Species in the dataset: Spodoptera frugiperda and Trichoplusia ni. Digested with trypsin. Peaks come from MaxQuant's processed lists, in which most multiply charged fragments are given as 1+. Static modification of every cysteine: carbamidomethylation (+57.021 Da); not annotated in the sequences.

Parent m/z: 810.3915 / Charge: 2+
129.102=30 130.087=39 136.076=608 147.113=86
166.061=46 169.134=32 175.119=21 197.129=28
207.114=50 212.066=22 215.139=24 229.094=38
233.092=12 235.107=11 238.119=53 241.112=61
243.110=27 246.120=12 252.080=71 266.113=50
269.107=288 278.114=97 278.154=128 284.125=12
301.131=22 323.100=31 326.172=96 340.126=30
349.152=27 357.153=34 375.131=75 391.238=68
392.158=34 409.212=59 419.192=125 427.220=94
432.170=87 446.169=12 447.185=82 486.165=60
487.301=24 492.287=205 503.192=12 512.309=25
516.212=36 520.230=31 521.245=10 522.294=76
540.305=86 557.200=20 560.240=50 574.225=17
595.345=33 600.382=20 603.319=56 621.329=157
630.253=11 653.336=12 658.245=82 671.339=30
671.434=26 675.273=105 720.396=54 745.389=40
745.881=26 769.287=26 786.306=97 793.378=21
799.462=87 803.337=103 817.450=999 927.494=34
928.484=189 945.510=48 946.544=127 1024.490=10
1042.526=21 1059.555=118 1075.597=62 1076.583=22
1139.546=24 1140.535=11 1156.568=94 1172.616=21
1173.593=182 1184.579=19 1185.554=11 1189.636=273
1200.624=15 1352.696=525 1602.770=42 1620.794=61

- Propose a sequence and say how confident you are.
  1) (-17.03)-QTAYNNQPVETLMK - almost certain

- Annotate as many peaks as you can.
  129.102 → y1-H2O+
130.087 → y1-NH3+
136.076 → immonium Y
147.113 → y1+
169.134 → internal PV-CO
197.129 → internal PV
207.114 → internal AY-CO
215.139 → internal TL
229.094 → internal NN
235.107 → internal AY
243.110 → internal NQ
266.113 → b3-H2O+
278.114 → internal YN
278.154 → y2+
284.125 → b3+
326.172 → internal PVE
349.152 → internal AYN
357.153 → internal NNQ
391.238 → y3+
392.158 → internal YNN
419.192 → a4+
427.220 → internal PVET
447.185 → b4+
492.287 → y4+
540.305 → internal PVETL
603.319 → y5-H2O+
621.329 → y5+
658.245 → b6-NH3+
675.273 → b6+
720.396 → y6+
786.306 → b7-NH3+
803.337 → b7+
817.450 → y7+
927.494 → y8-H2O+
928.484 → y8-NH3+
945.510 → y8+
1042.526 → y9-NH3+
1059.555 → y9+
1156.568 → y10-NH3+
1173.593 → y10+

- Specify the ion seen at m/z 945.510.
  m/z 945.510 is assigned as y8+, that is, the last 8 residues (QPVETLMK), charge 1+.